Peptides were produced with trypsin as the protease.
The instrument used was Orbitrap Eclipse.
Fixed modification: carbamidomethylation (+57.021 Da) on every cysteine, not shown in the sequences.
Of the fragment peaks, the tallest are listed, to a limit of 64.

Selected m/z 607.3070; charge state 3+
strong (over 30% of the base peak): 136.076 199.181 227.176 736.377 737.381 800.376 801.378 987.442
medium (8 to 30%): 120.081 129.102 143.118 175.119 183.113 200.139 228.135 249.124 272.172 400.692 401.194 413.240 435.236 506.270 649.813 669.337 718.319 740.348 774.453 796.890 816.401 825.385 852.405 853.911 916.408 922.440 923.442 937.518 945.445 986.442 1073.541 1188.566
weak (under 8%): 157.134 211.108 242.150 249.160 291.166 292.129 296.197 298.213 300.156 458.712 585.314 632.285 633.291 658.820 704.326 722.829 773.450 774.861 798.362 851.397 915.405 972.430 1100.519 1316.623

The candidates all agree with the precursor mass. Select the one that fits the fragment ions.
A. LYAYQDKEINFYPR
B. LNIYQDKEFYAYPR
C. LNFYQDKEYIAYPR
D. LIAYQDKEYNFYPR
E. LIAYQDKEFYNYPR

Answer B: LNIYQDKEFYAYPR. Matched b and y fragment ions: 5 for A, 16 for B, 8 for C, 7 for D and 7 for E.

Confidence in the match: 0.99
Explained peaks:
m/z 136.076: imm Y
m/z 740.348: y11(2+)
m/z 228.135: b2
m/z 816.401: y6
m/z 506.270: y4
m/z 669.337: y5
m/z 945.445: y7
m/z 1188.566: y9
m/z 120.081: imm F
m/z 796.890: y12(2+)
m/z 853.911: y13(2+)
m/z 200.139: a2
m/z 649.813: y10-H2O(2+)
m/z 175.119: y1
m/z 1073.541: y8
m/z 272.172: y2
m/z 435.236: y3
m/z 211.108: b2-NH3
m/z 658.820: y10(2+)
m/z 774.861: b12(2+)
m/z 1316.623: y10
Another precursor seems to contribute: LLADPAFM[Oxidation]YR, 2+, precursor 606.81. Ions: b2 227.176, b3 298.213, b4 413.240, y4 632.285, y6 800.376, y7 915.405, y8 986.442